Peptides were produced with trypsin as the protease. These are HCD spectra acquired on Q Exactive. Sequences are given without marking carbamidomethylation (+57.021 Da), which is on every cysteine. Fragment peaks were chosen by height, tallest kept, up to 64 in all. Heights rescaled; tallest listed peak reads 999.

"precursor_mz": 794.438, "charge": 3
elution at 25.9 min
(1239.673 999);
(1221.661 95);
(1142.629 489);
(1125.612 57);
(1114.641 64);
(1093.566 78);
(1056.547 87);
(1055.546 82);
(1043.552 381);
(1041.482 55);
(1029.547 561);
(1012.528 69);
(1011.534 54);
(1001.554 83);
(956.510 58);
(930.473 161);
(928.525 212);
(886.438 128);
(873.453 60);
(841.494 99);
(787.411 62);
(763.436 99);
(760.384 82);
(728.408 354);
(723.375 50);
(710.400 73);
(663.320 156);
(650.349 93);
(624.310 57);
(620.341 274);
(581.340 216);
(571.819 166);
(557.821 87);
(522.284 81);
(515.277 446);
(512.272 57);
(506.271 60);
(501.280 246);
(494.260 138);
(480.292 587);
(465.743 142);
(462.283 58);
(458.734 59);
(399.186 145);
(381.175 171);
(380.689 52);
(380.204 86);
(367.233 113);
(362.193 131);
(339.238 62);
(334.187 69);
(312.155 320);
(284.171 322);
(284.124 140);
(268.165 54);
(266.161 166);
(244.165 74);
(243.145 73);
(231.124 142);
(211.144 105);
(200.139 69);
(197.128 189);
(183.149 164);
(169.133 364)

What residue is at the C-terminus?
That is lysine (K).

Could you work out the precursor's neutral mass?
2380.292 Da, which is the difference m/z − 1.00728 multiplied by 3.

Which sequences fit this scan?
NKHPGQ[+0.9840]PIGVIPVDSIFTPVHK (very likely)

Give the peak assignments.
PV-CO internal 169.133
PI-CO internal 183.149
PV internal 197.128
PI internal 211.144
b2 243.145
y2-H2O 266.161
PIG internal 268.165
PGQ[+0.9840] internal 284.124
y2 284.171
PVD internal 312.155
PVH internal 334.187
b3-H2O 362.193
PIGV internal 367.233
b3 380.204
b7 2+ 380.689
PGQ[+0.9840]P internal 381.175
PVDS internal 399.186
y4-H2O 462.283
b9 2+ 465.743
y4 480.292
PGQ[+0.9840]PI internal 494.260
b10-H2O 2+ 506.271
PVDSI internal 512.272
b10 2+ 515.277
y9 2+ 522.284
b11 2+ 571.819
y5 581.340
b12 2+ 620.341
b6 663.320
y6-H2O 710.400
y6 728.408
y7 841.494
b8 873.453
y8 928.525
b9 930.473
y19 2+ 1001.554
b10-H2O 1011.534
b10-NH3 1012.528
b10 1029.547
y9 1043.552
a11 1114.641
b11-NH3 1125.612
b11 1142.629
b12 1239.673